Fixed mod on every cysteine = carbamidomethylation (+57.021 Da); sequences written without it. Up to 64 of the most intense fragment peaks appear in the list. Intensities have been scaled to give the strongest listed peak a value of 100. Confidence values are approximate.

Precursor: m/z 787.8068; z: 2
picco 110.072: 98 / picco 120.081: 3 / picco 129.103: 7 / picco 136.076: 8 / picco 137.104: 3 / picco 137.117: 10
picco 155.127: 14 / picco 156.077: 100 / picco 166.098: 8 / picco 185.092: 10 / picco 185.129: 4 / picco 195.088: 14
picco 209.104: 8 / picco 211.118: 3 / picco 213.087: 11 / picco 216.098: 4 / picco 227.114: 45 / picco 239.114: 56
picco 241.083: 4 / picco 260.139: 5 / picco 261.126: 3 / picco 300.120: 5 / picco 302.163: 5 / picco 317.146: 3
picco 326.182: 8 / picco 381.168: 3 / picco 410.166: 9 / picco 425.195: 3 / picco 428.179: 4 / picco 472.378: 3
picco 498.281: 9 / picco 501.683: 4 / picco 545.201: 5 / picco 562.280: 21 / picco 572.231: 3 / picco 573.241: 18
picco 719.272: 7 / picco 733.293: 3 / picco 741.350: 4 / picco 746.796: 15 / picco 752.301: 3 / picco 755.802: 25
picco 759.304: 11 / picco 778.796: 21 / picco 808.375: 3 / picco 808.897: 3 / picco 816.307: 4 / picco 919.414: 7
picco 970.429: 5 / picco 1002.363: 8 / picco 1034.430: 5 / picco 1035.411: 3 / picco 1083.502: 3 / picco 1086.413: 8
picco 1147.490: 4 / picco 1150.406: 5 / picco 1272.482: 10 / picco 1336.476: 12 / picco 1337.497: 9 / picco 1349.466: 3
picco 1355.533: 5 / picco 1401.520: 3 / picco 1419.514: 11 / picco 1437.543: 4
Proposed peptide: HTWM[+15.9949]EDADSCVAH, firm, 99%
Formula: C64H91N19O24S2; Share of listed intensity explained: 66%; Bonds covered: 10 of 12; Source protein: Pre-mRNA-processing factor 6 (PRPF6, O94906); Position in protein: 541-553; Organism: Homo sapiens; Observed mass: 1573.599 Da; Order not shown by the fragments: E5-D6, A7-D8
Fragment matches: 156.077 y(1)+ | 110.072 immonium H | 239.114 b(2)+ | 227.114 y(2)+ | 755.802 precursor-CH4SO++ | 778.796 precursor-H2O++ | 573.241 y(5)+ | 1336.476 y(11)+ | 759.304 y(7)+ | 1419.514 b(12)+ | 1002.363 b(8)+ | 1086.413 y(10)-CH4SO+ | 326.182 y(3)+ | 209.104 y(2)-H2O+ | 719.272 y(12)++ | 545.201 b(9)++ | 1355.533 b(12)-CH4SO+ | 1150.406 y(10)+ | 501.683 b(8)++ | 1437.543 y(12)+ | 816.307 b(6)+ | 1401.520 b(12)-H2O+ | 572.231 b(4)+ | 211.118 a(2)+ | 752.301 b(6)-CH4SO+ | 425.195 b(3)+

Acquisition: Sample organism: Homo sapiens. Experimental condition: material: formalin-fixed paraffin-embedded tumor tissue; clinical group: diffuse large B-cell lymphoma; mixed: patient tumor and super-SILAC cell line standard; extract: tryptic peptides, strong anion exchange fractionation. The fragments were produced by HCD.